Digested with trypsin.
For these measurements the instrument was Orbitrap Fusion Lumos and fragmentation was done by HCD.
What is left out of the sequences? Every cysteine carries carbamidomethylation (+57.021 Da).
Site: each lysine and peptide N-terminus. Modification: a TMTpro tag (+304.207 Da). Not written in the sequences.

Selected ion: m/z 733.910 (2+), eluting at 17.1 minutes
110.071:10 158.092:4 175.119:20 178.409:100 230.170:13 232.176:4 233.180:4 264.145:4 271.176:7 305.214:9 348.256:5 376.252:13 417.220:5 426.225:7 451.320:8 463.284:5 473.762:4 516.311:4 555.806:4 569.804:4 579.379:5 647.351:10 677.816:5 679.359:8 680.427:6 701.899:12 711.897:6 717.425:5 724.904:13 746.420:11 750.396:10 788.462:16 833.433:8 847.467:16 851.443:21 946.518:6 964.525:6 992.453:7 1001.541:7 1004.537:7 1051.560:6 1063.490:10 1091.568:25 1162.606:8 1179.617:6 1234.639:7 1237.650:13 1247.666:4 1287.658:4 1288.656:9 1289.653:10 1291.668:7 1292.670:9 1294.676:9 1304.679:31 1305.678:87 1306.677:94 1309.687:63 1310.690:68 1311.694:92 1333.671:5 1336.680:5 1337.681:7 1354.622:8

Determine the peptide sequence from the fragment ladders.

The precursor is at m/z 733.910, its charge is 2+, and its neutral mass is 1465.805 Da.

In the y series, reading runs from the C-terminus and begins at water plus a proton (19.018):
y1 175.119: +156.101 = R
y ion 717.425: +542.306 = residues left unassigned
y ion 788.462: +71.037 = A
y ion 1004.537: +216.075 = possibly D + T, or E + S (order not shown)
y ion 1091.568: +87.031 = S
Last y -> MH+ (whole peptide): 375.24 = A with the terminal +304.21

For the b series, read from the N-terminus and start from a proton (1.007):
b1 376.252: +375.245 = A with the terminal +304.21
b2 463.284: +87.032 = S
b4 679.359: +216.075 = possibly D + T, or E + S (order not shown)
b5 750.396: +71.037 = A
b6 851.443: +101.047 = T
b7 964.525: +113.082 = L/I
b8 1051.560: +87.035 = S
b9 1179.617: +128.057 = Q
From the final b ion to the full peptide (MH+, water subtracted): 269.19 = possibly L/I + R (order not shown)

The complement of y 175.119 lies 113.08 from b 1179.617: L/I

Together the steps give AS<gap 216.075>ATLSQLR, with each open stretch written as its mass. L is written for L/I.

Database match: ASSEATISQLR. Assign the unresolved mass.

216.075 Da is SE, whose residues add up to 216.075.
The peptide's calculated mass is 1465.806 Da.

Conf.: 99%
Ion assignments: y_1 at 175.119; y_6 at 717.425; y_7 at 788.462; y_9 at 1004.537; y_10 at 1091.568; b_1 at 376.252; b_2 at 463.284; b_4 at 679.359; b_5 at 750.396; b_6 at 851.443; b_7 at 964.525; b_8 at 1051.560; b_9 at 1179.617; y_1-NH3 at 158.092; y_2-NH3 at 271.176; b_6-H2O at 833.433; b_7-H2O at 946.518; a_1 at 348.256; prec-H2O++ at 724.904; whole tag at 305.214